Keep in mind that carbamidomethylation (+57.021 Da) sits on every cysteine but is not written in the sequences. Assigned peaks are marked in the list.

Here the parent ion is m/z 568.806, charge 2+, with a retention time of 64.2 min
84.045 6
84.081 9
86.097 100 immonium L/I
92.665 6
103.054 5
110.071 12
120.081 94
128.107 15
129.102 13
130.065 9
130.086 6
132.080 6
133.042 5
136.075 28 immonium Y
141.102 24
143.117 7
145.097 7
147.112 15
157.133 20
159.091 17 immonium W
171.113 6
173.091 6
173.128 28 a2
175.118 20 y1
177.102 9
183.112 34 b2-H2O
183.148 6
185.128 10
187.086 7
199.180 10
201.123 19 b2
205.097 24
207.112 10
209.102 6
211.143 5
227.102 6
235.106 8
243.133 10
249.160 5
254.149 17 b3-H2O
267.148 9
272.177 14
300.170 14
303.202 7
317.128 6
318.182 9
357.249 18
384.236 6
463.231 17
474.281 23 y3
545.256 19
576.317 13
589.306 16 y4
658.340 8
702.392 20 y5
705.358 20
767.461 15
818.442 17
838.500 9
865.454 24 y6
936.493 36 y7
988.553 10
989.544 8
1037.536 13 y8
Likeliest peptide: VTAYLDWIR (confidence 99%)
Formula: C54H81N13O14
Monoisotopic mass: 1135.6026 Da
From protein: Transmembrane protease serine 11D (TMPRSS11D, O60235)
Location: 405-413
Precursor neutral mass: 1135.597 Da
Order taken from the database: W7-I8

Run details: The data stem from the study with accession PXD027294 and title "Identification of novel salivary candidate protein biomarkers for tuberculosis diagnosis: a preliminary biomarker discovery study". Sample from Homo sapiens. Saliva from people presenting with symptoms suggestive of tuberculosis was profiled by label-free shotgun proteomics to find candidate diagnostic protein biomarkers. Eleven confirmed TB cases were age-matched with eleven patients with other respiratory diseases, and pooled TB and non-TB samples were also run. Conditions of this sample: material: saliva. Proteins were cut into peptides with trypsin. Instrument: Q Exactive; fragmentation: HCD.